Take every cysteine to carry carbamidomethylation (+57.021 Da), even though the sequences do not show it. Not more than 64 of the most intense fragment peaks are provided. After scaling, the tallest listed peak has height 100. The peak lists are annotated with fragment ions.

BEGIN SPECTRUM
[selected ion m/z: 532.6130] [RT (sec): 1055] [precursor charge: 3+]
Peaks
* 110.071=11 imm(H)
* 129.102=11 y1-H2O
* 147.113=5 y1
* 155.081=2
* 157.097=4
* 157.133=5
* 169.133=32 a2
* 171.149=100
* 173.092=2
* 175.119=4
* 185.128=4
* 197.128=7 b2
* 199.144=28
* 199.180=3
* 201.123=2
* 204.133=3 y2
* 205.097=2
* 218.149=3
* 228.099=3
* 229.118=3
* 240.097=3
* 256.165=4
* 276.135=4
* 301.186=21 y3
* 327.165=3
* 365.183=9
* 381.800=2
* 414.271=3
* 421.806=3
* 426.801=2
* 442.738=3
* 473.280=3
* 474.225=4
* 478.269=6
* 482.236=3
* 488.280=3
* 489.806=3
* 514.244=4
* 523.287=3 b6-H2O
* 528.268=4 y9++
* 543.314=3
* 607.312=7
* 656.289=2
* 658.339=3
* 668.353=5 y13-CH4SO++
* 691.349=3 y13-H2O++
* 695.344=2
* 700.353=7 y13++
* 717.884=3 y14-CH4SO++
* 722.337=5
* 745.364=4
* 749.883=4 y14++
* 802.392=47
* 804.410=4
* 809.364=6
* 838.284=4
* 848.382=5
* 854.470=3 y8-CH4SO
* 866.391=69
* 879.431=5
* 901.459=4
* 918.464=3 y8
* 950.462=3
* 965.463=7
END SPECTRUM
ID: PVGSTVHNVEM[Oxidation]KPGK - 0.85
Formula: C68H114N20O22S; Calculated mass: 1594.8137 Da; Bonds covered: 7 of 14; Neutral mass: 1594.817 Da; Peptide ends: one end was not made by the enzyme

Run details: The protease used was trypsin. How were the spectra acquired? On Q Exactive, using HCD.